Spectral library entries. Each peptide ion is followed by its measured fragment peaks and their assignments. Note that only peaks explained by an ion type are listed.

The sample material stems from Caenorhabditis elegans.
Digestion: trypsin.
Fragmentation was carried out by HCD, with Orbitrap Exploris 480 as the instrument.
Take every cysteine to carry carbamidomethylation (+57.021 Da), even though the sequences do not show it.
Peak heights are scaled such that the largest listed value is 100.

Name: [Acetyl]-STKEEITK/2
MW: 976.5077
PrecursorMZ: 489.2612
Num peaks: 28
129.1015 100 y1-H2O
130.0495 6 b1
130.0855 30 y1-NH3
147.1119 52 y1
213.0866 12 b2-H2O
230.1492 19 y2-H2O
248.1588 44 y2
341.1795 7 b3-H2O
359.1895 4 b3
361.2416 13 y3
365.7029 8 y6-NH3++
374.2139 15 y6++
415.7337 6 y7-H2O++
424.7373 38 y7++
470.2238 10 b4-H2O
472.2752 5 y4-H2O
480.2531 36 parent-H2O++
500.2705 5 int(KEEI)
599.2674 10 b5-H2O
601.3157 14 y5-H2O
617.2745 32 b5
619.3270 46 y5
702.3648 7 a6
712.3561 6 b6-H2O
730.3627 19 b6
747.4161 27 y6
813.3875 4 b7-H2O
848.4697 15 y7
Estimated confidence: confident

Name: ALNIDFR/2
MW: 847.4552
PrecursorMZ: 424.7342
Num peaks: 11
120.0801 52 Imm-F
157.1327 100 a2
158.0917 4 y1-NH3
175.1181 28 y1
185.1275 27 b2
299.1687 8 b3
322.1857 84 y2
420.1819 5 y3-NH3
437.2119 20 y3
647.3121 18 y5-NH3
664.3378 97 y5
Estimated confidence: probable

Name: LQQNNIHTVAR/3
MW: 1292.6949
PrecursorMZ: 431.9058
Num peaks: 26
173.1292 9 int(TV-CO)
175.1182 61 y1
183.1125 11 int(TV-H2O)
200.1392 16 int(NI-CO)
201.1213 8 int(TV)
225.1218 23 b2-NH3
228.1330 8 int(NI)
242.1486 31 b2
246.1556 11 y2
292.1667 25 y5++
345.2251 16 y3
357.1537 8 int(QNN)
405.7352 8 y7++
446.2719 66 y4
462.7515 21 y8++
517.7763 54 y9-H2O++
518.2709 92 y9-NH3++
526.7830 22 y9++
565.3102 14 y5-H2O
581.2700 12 b5-NH3
581.8029 31 y10-H2O++
582.2969 77 y10-NH3++
583.3270 100 y5
696.4194 16 y6
810.4636 18 y7
924.5115 18 y8
Estimated confidence: confident

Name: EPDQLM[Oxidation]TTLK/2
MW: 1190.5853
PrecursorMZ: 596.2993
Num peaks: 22
129.1017 43 y1-H2O
130.0858 24 y1-NH3
147.1118 68 y1
199.1076 13 a2
209.0909 100 b2-H2O
260.1949 34 y2
324.1173 15 b3-H2O
341.1440 60 int(PDQ)
361.2431 22 y3
452.1760 47 b4-H2O
462.2895 57 y4
523.2630 14 y9-NH3++
531.7750 24 y9++
545.3262 35 y5-CH4SO
565.2603 37 b5-H2O
609.3234 81 y5
658.4138 28 y6-CH4SO
722.4086 74 y6
833.4401 36 y7-NH3
901.4972 17 y8-CH4SO
948.4717 31 y8-NH3
965.4951 32 y8
Estimated confidence: confident

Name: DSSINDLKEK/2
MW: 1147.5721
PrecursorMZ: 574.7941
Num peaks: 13
129.1014 83 y1-H2O
130.0858 18 y1-NH3
147.1126 59 y1
175.0708 39 a2
185.0544 22 b2-H2O
203.0664 30 b2
272.0878 55 b3-H2O
404.2441 17 y3
473.7658 24 y8++
500.2065 23 b5-NH3
746.3984 100 y6
859.4810 29 y7
946.5123 39 y8
Estimated confidence: confident

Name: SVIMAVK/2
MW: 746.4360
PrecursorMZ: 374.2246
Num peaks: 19
129.1018 6 y1-H2O
130.0857 4 y1-NH3
147.1121 10 y1
159.1119 100 a2
185.1641 2 int(VI-CO)
187.1068 16 b2
203.0843 2 int(MA)
213.1592 1 int(VI)
217.1362 4 int(IM-CO)
228.1693 1 y2-H2O
245.1304 7 int(IM)
246.1791 7 y2
300.1909 2 b3
302.1523 2 int(MAV)
316.1677 12 int(IMA)
317.2172 8 y3
448.2571 15 y4
561.3438 43 y5
660.4070 1 y6
Estimated confidence: confident